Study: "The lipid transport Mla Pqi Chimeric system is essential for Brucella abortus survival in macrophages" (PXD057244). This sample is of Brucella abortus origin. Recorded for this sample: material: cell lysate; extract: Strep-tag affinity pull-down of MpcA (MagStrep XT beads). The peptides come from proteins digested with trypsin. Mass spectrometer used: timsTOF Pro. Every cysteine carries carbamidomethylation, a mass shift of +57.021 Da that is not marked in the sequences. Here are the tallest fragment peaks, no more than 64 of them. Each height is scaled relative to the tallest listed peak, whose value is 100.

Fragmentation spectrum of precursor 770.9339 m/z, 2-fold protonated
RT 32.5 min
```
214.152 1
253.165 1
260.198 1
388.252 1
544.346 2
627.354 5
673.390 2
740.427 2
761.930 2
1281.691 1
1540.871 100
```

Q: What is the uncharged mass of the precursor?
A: The m/z less the proton mass (1.00728), all multiplied by 2, is 1539.853 Da.

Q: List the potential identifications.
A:
- IRDELLQEGVQLK, 90%

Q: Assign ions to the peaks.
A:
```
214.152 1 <unknown>
253.165 1 <b2-NH3>
260.198 1 <y2>
388.252 1 <y3>
544.346 2 <y5>
627.354 5 <b5>
673.390 2 <y6>
740.427 2 <b6>
761.930 2 <precursor-H2O²⁺>
1281.691 1 <b11>
1540.871 100 <precursor>
```

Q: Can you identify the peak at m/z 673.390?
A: That's y6 at m/z 673.390, in other words the last 6 residues (EGVQLK), charge 1+.

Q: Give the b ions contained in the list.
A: b5, b6 and b11.

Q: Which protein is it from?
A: Cysteine--tRNA ligase (cysS, Q57E65), residues 476 to 488.

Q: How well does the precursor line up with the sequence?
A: Error -5.7 ppm vs. calculated m/z 770.9383.